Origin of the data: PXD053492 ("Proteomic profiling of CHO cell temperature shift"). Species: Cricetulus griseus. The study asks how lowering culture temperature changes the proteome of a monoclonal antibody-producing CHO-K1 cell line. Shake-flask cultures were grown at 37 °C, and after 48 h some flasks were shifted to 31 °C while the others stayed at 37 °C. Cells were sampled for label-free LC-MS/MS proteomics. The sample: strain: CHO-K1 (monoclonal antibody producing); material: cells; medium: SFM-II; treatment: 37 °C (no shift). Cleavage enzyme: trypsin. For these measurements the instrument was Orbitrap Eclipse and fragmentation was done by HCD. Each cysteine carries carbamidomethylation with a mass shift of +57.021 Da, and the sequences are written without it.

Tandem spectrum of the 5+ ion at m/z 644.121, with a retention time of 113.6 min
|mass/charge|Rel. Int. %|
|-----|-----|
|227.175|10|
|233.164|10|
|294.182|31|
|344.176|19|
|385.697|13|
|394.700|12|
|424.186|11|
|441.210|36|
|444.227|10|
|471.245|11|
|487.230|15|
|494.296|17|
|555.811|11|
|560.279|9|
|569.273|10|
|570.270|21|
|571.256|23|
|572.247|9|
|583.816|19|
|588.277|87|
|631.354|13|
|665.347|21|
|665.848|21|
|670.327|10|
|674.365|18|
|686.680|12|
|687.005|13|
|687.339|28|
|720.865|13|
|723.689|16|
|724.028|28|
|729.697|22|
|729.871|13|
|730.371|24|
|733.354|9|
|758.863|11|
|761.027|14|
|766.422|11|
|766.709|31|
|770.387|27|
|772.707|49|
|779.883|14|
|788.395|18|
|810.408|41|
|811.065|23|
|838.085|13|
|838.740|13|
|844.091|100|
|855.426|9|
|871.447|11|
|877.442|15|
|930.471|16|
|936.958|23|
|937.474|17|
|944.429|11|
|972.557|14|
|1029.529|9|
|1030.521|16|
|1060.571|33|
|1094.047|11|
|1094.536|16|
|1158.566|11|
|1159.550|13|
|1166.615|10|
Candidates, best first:
1) TPAGNFVTLEEGKGDLEEYGHDLLHTVFK [secure, 98%]
Matched intensity: 63%; Cleavages seen: 16 of 28; Measured neutral mass: 3215.569 Da; Order taken from the database: T1-N5, G12-K13, G14-D15, L16-E17, G20-H21, D22-L24, T26-V27, F28-K29
What each peak is:
294.182	y2
494.296	y4
631.354	y5
972.557	y8
1166.615	y10
583.816	y10++
665.347	y11++
729.871	y12++
936.958	y16++
1029.529	y18++
686.680	y18+++
1094.047	y19++
729.697	y19+++
1158.566	y20++
772.707	y20+++
810.408	y21+++
844.091	y22+++
441.210	b5
588.277	b6
687.339	b7
788.395	b8
1030.521	b10
1159.550	b11
758.863	b15++
720.865	y12-H2O++
424.186	b5-NH3
570.270	b6-H2O
571.256	b6-NH3
670.327	b7-NH3
770.387	b8-H2O
560.279	a6
227.175	int LL
487.230	int PAGNF
665.848	y11++ 13C